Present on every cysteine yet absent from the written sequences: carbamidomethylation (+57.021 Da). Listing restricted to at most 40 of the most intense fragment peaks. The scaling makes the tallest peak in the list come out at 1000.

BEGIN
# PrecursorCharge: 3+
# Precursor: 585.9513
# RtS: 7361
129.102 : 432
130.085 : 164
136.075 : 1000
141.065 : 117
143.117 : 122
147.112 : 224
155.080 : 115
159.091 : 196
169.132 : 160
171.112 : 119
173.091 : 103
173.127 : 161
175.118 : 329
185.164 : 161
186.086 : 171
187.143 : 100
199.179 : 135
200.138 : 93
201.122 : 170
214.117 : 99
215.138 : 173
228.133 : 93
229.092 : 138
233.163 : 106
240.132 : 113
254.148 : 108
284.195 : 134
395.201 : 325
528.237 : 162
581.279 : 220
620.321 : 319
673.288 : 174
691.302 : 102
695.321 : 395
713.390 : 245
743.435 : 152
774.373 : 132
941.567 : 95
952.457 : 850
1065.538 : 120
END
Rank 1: EAVNNYIGSLNWGYR (firm)
PTMs: none
Chemical formula: C79H114N22O24
Calculated mass: 1754.8376 Da
Error: -3.2 ppm
Bond coverage: 7 of 14
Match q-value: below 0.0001
Protein match: thioredoxin-disulfide reductase (NADPH) (TXNRD3, A0A671UZH0)
Position in protein: 219-233
Precursor neutral mass: 1754.832 Da
Peak annotations:
175.12	y1
395.20	y3
581.28	y4
695.32	y5
952.46	y8
1065.54	y9
528.24	b5
691.30	b6
673.29	b6-18
173.09	a2
143.12	internal-AV-28
171.11	internal-AV
173.13	internal-SL-28
200.14	internal-LN-28
201.12	internal-SL
214.12	internal-VN
228.13	internal-LN
229.09	internal-NN
136.08	imm Y
159.09	imm W

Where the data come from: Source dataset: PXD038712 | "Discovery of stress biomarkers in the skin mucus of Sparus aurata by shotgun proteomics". The sample under study is from Sparus aurata. Experimental condition: material: skin mucus; treatment: hypoxia. Digested with trypsin. The peptides were measured on Q Exactive.